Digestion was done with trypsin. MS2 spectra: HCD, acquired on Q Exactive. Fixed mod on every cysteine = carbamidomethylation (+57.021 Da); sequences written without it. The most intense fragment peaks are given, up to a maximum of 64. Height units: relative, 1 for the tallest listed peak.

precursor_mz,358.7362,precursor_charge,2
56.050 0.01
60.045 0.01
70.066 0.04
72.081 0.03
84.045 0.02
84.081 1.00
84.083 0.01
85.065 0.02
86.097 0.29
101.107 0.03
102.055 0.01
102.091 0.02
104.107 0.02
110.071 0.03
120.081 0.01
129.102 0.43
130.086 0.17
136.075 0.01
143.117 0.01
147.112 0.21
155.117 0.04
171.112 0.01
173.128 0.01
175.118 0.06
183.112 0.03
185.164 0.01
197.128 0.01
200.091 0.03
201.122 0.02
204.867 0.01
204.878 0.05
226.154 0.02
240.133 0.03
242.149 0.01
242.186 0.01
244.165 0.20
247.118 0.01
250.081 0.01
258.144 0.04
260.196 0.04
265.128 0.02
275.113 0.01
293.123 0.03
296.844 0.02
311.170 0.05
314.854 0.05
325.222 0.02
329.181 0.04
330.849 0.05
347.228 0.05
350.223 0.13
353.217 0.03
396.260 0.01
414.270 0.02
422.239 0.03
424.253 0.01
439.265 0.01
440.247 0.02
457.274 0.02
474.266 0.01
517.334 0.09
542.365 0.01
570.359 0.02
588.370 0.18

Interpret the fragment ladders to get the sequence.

The precursor appears at m/z 358.7362 with charge 2+; its neutral mass is 715.458 Da.

y-ion ladder, read starting at the C-terminus, from H2O plus a proton (19.018):
y1 147.112: +128.094 = K
y2 260.196: +113.084 = L/I
y3 347.228: +87.032 = S
y5 517.334: +170.106 = a mass that would fit A + V, or G + L/I
y6 588.370: +71.036 = A
Remainder from the last y ion to MH+: 128.10 = K

b ladder, read from the N-terminal end, beginning with a proton (1.007):
b 457.274: +456.267 = a gap that this step does not resolve
b 570.359: +113.085 = L/I
Between the last b ion and the whole peptide (MH+ - H2O): 128.10 = K

Result: KA<170.106>SLK, incomplete where a mass is shown. L is written for L/I.

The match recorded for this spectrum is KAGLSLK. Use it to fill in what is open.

GL weighs 170.106, for the gap of 170.106.
Calculated mass 715.459 Da; observed 715.458 Da.

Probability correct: 99%
Marked peaks:
84.081  imm(K-NH3)
129.102  y1-H2O
86.097  imm(L/I)
147.112  y1
588.370  y6
130.086  y1-NH3
350.223  precursor-NH3²⁺
517.334  y5
347.228  y3
260.196  y2
329.181  internal-AGLS
258.144  internal-GLS
240.133  b3-NH3
101.107  a1
353.217  b4-NH3
183.112  b2-NH3
457.274  b5
570.359  b6
440.247  b5-NH3
242.149  internal-AGL
242.186  y2-H2O
542.365  a6
439.265  b5-H2O
60.045  imm(S)